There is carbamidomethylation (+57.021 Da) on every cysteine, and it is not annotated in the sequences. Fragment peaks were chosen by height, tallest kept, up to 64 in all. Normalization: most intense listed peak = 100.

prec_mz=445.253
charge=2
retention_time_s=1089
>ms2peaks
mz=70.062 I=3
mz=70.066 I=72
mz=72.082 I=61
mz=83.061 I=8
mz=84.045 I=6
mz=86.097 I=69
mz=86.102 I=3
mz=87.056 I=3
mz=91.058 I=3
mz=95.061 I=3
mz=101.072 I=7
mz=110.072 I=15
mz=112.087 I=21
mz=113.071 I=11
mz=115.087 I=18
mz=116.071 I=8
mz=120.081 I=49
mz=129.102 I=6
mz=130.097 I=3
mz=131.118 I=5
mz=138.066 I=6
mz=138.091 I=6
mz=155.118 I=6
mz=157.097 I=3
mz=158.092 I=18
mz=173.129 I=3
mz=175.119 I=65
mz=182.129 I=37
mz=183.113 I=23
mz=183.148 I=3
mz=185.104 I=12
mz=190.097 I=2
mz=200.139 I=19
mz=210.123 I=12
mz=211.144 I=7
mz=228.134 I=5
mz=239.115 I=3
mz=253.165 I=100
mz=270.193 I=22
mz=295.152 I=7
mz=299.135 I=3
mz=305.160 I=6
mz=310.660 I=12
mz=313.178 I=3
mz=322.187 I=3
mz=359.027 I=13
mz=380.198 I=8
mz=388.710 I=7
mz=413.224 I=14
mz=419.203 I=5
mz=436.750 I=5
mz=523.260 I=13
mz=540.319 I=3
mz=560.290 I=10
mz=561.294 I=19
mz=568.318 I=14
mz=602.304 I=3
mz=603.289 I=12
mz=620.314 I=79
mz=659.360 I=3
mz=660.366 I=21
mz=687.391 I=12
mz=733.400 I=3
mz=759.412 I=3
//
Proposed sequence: LRPSNFR [98%]
Mods: none | Chemical formula: C39H64N14O10 | Matched intensity: 58% | Observed mass: 888.491 Da | Order not shown by the fragments: S4-N5
Explained peaks:
70.066 imm(P)
86.097 imm(L/I)
87.056 imm(N)
112.087 imm(R-NH3)
120.081 imm(F)
158.092 y1-NH3
175.119 y1
253.165 b2-NH3
270.193 b2
299.135 PSN internal
305.160 y2-NH3
310.660 y5++
322.187 y2
380.198 y6-NH3++
388.710 y6++
419.203 y3-NH3
523.260 y4
568.318 b5
602.304 y5-H2O
603.289 y5-NH3
620.314 y5

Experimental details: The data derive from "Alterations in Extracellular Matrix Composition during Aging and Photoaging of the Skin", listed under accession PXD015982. Biological source: Homo sapiens. The study examines how intrinsic aging and photoaging change the proteomic composition of the human dermal extracellular matrix. Skin from six donors in two groups (likely young and aged) was sampled at the hip, the inner arm (sun-protected) and the forearm (sun-exposed). Each sample was split into sequential cellular, soluble ECM and insoluble ECM fractions, which were analysed separately. The sample: material: skin, forearm (sun-exposed). The protease used was trypsin. The peptides were measured on LTQ Orbitrap Velos.